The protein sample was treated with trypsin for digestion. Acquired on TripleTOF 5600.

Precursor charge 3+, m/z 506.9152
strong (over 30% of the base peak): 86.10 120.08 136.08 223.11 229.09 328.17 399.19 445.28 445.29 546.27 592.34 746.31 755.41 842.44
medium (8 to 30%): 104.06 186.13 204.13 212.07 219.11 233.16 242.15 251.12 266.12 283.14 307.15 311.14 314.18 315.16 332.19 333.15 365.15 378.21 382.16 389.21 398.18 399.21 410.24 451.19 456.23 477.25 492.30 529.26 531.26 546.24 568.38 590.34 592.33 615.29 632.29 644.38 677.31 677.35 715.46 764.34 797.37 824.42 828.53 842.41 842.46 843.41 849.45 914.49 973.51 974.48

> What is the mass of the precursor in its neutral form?
Neutral mass = 3 × (m/z − 1.00728) = 1517.724 Da.

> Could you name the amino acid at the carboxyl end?
Lysine, K.

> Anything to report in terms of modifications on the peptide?
No, nothing to report.

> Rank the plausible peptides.
- NNVAFMSYFLQGK	99%

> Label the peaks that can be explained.
204.13  y2
332.19  y3
445.28  y4
592.34  y5
755.41  y6
378.21  y6²⁺
842.44  y7
229.09  b2
328.17  b3
546.27  b5
677.31  b6
764.34  b7
314.18  y3-H2O
315.16  y3-NH3
824.42  y7-H2O
382.16  b4-NH3
104.06  Imm-M
136.08  Imm-Y

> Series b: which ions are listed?
b2, b3, b5, b6 and b7.

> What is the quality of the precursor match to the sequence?
Calculated m/z 506.9185 implies an error of -6.5 ppm.

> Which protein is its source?
Coatomer subunit beta' (COPB2, P35606), residues 725 to 737.